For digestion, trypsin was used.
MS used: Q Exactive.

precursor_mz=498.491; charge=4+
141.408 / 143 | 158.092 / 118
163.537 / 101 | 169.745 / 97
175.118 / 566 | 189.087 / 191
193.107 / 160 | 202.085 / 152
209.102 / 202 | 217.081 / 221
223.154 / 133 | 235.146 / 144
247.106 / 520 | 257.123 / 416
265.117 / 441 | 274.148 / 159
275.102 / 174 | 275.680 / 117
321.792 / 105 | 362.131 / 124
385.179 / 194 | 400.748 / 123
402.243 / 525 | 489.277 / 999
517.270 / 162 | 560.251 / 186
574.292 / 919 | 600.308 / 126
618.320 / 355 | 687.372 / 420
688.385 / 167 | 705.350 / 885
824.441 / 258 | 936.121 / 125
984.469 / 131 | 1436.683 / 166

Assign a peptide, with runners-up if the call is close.
1. LKAHDEQNAC(cam)HIGDQVR	98%

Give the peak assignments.
574.29,y5
175.12,y1
402.24,y3
687.37,y6
824.44,y7
560.25,y14+++
517.27,y4
274.15,b5-H2O++
984.47,y8
158.09,y1-NH3

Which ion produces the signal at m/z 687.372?
You are looking at y6 at m/z 687.372, which corresponds to the last 6 residues (IGDQVR), charge 1+.

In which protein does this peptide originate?
Small ribosomal subunit protein uS17 (rpsQ, A0A0K2G9L5), residues 46 to 62.

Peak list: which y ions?
y1, y3, y4, y5, y6, y7, y8 and y14.